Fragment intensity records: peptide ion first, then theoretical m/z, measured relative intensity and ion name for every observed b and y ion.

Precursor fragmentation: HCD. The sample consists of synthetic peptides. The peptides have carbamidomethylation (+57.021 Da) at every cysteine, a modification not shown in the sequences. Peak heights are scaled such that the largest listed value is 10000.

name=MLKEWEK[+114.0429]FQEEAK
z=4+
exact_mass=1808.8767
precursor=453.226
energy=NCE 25
147.113 ... 2300 <y1>;
218.150 ... 3899 <y2>;
245.132 ... 1300 <b2>;
302.650 ... 300 <y5(2+)>;
344.678 ... 300 <b5(2+)>;
347.193 ... 1500 <y3>;
353.848 ... 200 <b7(3+)>;
373.227 ... 200 <b3>;
376.185 ... 700 <y6(2+)>;
402.871 ... 300 <b8(3+)>;
409.199 ... 700 <b6(2+)>;
445.557 ... 500 <b9(3+)>;
476.235 ... 6602 <y4>;
488.571 ... 200 <b10(3+)>;
497.254 ... 2500 <y7(2+)>;
502.269 ... 700 <b4>;
522.591 ... 4500 <y11(3+)>;
560.286 ... 10000 <y12(3+)>;
561.775 ... 700 <y8(2+)>;
603.802 ... 200 <b8(2+)>;
604.294 ... 3899 <y5>;
654.815 ... 700 <y9(2+)>;
667.832 ... 200 <b9(2+)>;
688.349 ... 600 <b5>;
719.336 ... 1300 <y10(2+)>;
732.353 ... 200 <b10(2+)>;
751.362 ... 2400 <y6>;
783.383 ... 1500 <y11(2+)>;
817.391 ... 600 <b6>;
993.500 ... 200 <y7>

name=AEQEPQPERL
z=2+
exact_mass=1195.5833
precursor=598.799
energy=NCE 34
201.087 ... 1200 <b2>;
288.203 ... 500 <y2>;
329.146 ... 1300 <b3>;
370.208 ... 1000 <y6(2+)>;
458.188 ... 600 <b4>;
514.298 ... 2900 <y4>;
642.357 ... 500 <y5>;
739.410 ... 10000 <y6>;
868.452 ... 1700 <y7>;
996.511 ... 1300 <y8>

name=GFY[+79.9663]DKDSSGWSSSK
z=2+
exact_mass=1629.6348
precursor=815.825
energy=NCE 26
147.113 ... 1600 <y1>;
205.097 ... 700 <b2>;
234.145 ... 1500 <y2>;
321.177 ... 2500 <y3>;
408.209 ... 5000 <y4>;
448.127 ... 4399 <b3>;
563.154 ... 5498 <b4>;
651.310 ... 1300 <y6>;
691.249 ... 1100 <b5>;
713.780 ... 10000 <y12(2+)>;
738.342 ... 1500 <y7>;
787.314 ... 1100 <y13(2+)>;
825.374 ... 4900 <y8>;
940.401 ... 7700 <y9>;
1037.361 ... 900 <b9>;
1068.496 ... 3401 <y10>;
1183.523 ... 4099 <y11>;
1223.441 ... 1100 <b10>;
1310.473 ... 1200 <b11>

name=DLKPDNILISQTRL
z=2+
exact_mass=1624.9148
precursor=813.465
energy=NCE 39
229.118 ... 300 <b2>;
288.203 ... 400 <y2>;
357.213 ... 300 <b3>;
389.251 ... 800 <y3>;
454.266 ... 200 <b4>;
517.309 ... 800 <y4>;
604.341 ... 4500 <y5>;
699.409 ... 700 <y12(2+)>;
717.425 ... 4399 <y6>;
830.509 ... 5298 <y7>;
943.594 ... 1300 <y8>;
1057.636 ... 3999 <y9>;
1172.663 ... 1400 <y10>;
1269.716 ... 10000 <y11>

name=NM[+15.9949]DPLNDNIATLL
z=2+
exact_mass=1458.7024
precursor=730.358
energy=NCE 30
132.102 ... 2000 <y1>;
245.186 ... 7998 <y2>;
262.086 ... 2200 <b2>;
346.234 ... 1000 <y3>;
377.113 ... 3301 <b3>;
587.249 ... 2400 <b5>;
701.292 ... 2100 <b6>;
816.319 ... 1500 <b7>;
930.362 ... 10000 <b8>;
1043.446 ... 2500 <b9>;
1114.483 ... 1100 <b10>;
1215.531 ... 600 <b11>

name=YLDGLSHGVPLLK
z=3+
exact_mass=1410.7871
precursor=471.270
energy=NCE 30
147.113 ... 3000 <y1>;
260.197 ... 1801 <y2>;
277.155 ... 1300 <b2>;
382.245 ... 1400 <y7(2+)>;
392.182 ... 100 <b3>;
425.761 ... 2300 <y8(2+)>;
470.334 ... 3501 <y4>;
482.303 ... 500 <y9(2+)>;
510.814 ... 2900 <y10(2+)>;
568.327 ... 10000 <y11(2+)>;
569.402 ... 100 <y5>;
624.869 ... 4600 <y12(2+)>;
626.424 ... 2500 <y6>;
763.482 ... 1400 <y7>;
850.515 ... 1500 <y8>;
942.468 ... 200 <b9>

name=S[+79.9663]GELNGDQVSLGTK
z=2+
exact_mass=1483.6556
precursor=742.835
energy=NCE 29
147.113 ... 1400 <y1>;
225.027 ... 1700 <b2>;
248.160 ... 600 <y2>;
305.182 ... 3899 <y3>;
354.070 ... 9102 <b3>;
418.266 ... 1700 <y4>;
467.154 ... 400 <b4>;
505.298 ... 5200 <y5>;
566.304 ... 1400 <y11(2+)>;
604.366 ... 1700 <y6>;
732.425 ... 1700 <y7>;
847.452 ... 2100 <y8>;
904.473 ... 9399 <y9>;
1018.516 ... 10000 <y10>;
1131.600 ... 6899 <y11>

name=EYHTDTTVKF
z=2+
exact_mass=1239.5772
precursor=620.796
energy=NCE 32
166.086 ... 3799 <y1>;
294.181 ... 10000 <y2>;
393.250 ... 600 <y3>;
430.172 ... 4600 <b3>;
474.743 ... 3701 <y8(2+)>;
531.220 ... 1000 <b4>;
556.275 ... 900 <y9(2+)>;
595.345 ... 700 <y5>;
646.247 ... 2200 <b5>;
747.294 ... 2100 <b6>;
811.420 ... 2900 <y7>;
848.342 ... 2500 <b7>;
947.411 ... 1500 <b8>;
948.479 ... 1899 <y8>

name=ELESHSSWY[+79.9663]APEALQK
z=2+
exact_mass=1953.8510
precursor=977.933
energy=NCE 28
147.113 ... 2200 <y1>;
243.134 ... 500 <b2>;
275.171 ... 4500 <y2>;
372.177 ... 300 <b3>;
388.255 ... 4500 <y3>;
459.293 ... 5698 <y4>;
596.267 ... 3201 <b5>;
600.224 ... 400 <b9(2+)>;
683.299 ... 3701 <b6>;
685.388 ... 10000 <y6>;
748.832 ... 3501 <y12(2+)>;
756.425 ... 4600 <y7>;
770.332 ... 2000 <b7>;
784.309 ... 900 <b13(2+)>;
792.348 ... 3799 <y13(2+)>;
913.411 ... 500 <y15(2+)>;
956.411 ... 1200 <b8>;
999.455 ... 3701 <y8>;
1185.534 ... 3301 <y9>;
1199.441 ... 1801 <b9>;
1270.478 ... 4900 <b10>;
1272.566 ... 4099 <y10>;
1359.598 ... 4800 <y11>;
1496.573 ... 1200 <b12>;
1567.610 ... 1200 <b13>;
1680.694 ... 500 <b14>

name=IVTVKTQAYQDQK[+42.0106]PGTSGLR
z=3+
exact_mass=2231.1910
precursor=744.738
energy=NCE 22
175.119 ... 200 <y1>;
213.160 ... 1000 <b2>;
314.207 ... 300 <b3>;
344.193 ... 2300 <y7(2+)>;
345.224 ... 200 <y3>;
413.276 ... 200 <b4>;
429.246 ... 600 <y8(2+)>;
432.257 ... 300 <y4>;
493.275 ... 300 <y9(2+)>;
502.792 ... 100 <b9(2+)>;
533.304 ... 200 <y5>;
541.371 ... 100 <b5>;
550.788 ... 300 <y10(2+)>;
566.822 ... 200 <b10(2+)>;
590.326 ... 300 <y6>;
614.818 ... 500 <y11(2+)>;
624.335 ... 200 <b11(2+)>;
687.378 ... 10000 <y7>;
696.349 ... 200 <y12(2+)>;
731.868 ... 100 <y13(2+)>;
770.477 ... 300 <b7>;
773.417 ... 4700 <b13(2+)>;
841.514 ... 500 <b8>;
857.484 ... 1200 <y8>;
910.469 ... 300 <y16(2+)>;
960.003 ... 200 <y17(2+)>;
985.543 ... 400 <y9>;
1004.578 ... 500 <b9>;
1010.527 ... 2200 <y18(2+)>;
1060.061 ... 200 <y19(2+)>;
1100.569 ... 700 <y10>;
1132.636 ... 400 <b10>;
1228.628 ... 200 <y11>;
1247.663 ... 300 <b11>;
1375.722 ... 300 <b12>;
1545.827 ... 400 <b13>